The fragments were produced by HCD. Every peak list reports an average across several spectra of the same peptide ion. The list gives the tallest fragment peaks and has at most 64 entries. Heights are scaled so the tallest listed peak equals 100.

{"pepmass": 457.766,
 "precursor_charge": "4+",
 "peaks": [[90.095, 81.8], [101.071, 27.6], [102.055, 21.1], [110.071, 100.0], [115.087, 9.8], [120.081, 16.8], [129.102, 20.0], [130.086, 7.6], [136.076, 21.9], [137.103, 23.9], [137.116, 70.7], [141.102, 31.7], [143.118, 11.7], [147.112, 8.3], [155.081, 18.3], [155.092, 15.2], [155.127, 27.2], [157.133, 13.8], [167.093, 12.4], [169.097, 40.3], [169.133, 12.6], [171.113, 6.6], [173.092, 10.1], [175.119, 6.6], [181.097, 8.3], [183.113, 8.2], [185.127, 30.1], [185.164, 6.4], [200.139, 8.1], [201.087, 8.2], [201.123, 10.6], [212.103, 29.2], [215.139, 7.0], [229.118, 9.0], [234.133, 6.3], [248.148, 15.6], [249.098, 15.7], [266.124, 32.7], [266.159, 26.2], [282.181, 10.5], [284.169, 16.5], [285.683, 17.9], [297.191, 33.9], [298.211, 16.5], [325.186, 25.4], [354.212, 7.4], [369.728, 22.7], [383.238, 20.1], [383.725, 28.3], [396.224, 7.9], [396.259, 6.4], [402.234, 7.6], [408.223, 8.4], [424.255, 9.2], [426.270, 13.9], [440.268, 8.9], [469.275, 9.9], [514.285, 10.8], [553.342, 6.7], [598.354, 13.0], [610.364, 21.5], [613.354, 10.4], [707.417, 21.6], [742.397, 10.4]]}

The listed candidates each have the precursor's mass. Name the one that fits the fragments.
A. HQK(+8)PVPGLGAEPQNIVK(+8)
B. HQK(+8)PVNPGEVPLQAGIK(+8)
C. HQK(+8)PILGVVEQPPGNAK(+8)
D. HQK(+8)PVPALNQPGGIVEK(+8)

Selected: D, HQK(+8)PVPALNQPGGIVEK(+8).

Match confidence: near certain
Peak annotations: {"imm Q": 101.071, "imm E": 102.055, "imm H": 110.071, "y1-H2O": 137.116, "y1": 155.127, "internal-PGG": 212.103, "b2-NH3": 249.098, "b2": 266.124, "y2-H2O": 266.159, "internal-PAL": 282.181, "y2": 284.169, "internal-PGGI": 325.186, "y7++": 354.212, "y3": 383.238, "b7++": 383.725, "internal-PALN": 396.224, "b3": 402.234, "internal-PGGIV": 424.255, "b8++": 440.268, "y5": 553.342, "b5": 598.354, "y6": 610.364, "y7": 707.417}